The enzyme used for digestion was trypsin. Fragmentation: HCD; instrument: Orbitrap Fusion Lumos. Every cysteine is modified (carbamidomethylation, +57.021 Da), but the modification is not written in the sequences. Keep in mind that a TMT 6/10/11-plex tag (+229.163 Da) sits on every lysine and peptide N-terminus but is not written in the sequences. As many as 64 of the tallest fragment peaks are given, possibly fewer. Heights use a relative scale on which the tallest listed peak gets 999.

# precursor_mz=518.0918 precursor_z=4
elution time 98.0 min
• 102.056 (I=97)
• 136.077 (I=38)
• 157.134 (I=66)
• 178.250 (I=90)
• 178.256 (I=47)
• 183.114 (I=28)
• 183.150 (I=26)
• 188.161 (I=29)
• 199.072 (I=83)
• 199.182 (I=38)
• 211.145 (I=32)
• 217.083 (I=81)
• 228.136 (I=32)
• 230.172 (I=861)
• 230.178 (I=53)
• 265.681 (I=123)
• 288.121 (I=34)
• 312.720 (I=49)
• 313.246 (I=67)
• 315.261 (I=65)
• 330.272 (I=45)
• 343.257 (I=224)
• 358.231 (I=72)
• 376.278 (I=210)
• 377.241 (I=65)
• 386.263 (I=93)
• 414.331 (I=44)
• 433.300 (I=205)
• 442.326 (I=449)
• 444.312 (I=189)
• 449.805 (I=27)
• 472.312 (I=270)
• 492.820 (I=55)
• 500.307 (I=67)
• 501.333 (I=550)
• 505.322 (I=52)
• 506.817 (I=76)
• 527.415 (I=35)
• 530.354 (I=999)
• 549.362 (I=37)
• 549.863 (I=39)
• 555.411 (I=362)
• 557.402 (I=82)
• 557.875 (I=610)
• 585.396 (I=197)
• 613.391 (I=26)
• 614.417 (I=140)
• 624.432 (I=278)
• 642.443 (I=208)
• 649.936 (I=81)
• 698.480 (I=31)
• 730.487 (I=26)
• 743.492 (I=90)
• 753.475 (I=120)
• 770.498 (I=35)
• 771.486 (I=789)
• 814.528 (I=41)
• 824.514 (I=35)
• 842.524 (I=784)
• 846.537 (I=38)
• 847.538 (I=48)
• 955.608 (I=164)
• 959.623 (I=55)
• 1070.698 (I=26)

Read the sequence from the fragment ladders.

Precursor m/z = 518.0918, charge = 4+, neutral mass = 2068.338 Da.

Beginning at water plus a proton (19.018), read the y ions from the C-terminus:
y1 376.278: +357.260 = K(+229.16)
y2 433.300: +57.022 = G
y3 530.354: +97.054 = P
Taking the last y ion from MH+ leaves 1538.99 = a gap that this step does not resolve

Stepping through the b ions from the N-terminus, beginning from a proton (1.007):
b1 343.257: +342.250 = L/I with the terminal +229.16
b2 442.326: +99.069 = V
b3 555.411: +113.085 = L/I
b4 642.443: +87.032 = S
b5 771.486: +129.043 = E
b6 842.524: +71.038 = A
b7 955.608: +113.084 = L/I

Given the precursor mass, the b ion at 955.608 and the y ion at 530.354 break bonds that are 584.39 apart: a gap that this step does not resolve

These singly charged ions give only part of the sequence: LVLSEAL(584.39 Da)PGK. Read L as L or I.

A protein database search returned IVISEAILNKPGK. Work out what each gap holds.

584.39 = LNK(+229.16) (calculated 584.385)
Calculated mass 2068.323 Da; observed 2068.338 Da.

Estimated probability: 99%
Peak identities: Imm-E at 102.06, internal-SE-H2O at 199.07, internal-SE at 217.08, internal-LN at 228.14, cleaved tag at 230.17, y3++ at 265.68, internal-SEA at 288.12, a1+ at 315.26, b1+ at 343.26, y1+ at 376.28, a2+ at 414.33, y2+ at 433.30, b2+ at 442.33, y4++ at 444.31, internal-NK at 472.31, y5-NH3++ at 492.82, y5++ at 501.33, a3+ at 527.42, y3+ at 530.35, y6-NH3++ at 549.36, y6-NH3++ iso1 at 549.86, b3+ at 555.41, y6++ at 557.88, internal-LNK at 585.40, y7++ at 614.42, b4-H2O+ at 624.43, b4+ at 642.44, y8++ at 649.94, internal-ILNK at 698.48, a5+ at 743.49, b5-H2O+ at 753.48, b10++ at 770.50, b5+ at 771.49, a6+ at 814.53, b6-H2O+ at 824.51, b6+ at 842.52, b12++ at 847.54, b7+ at 955.61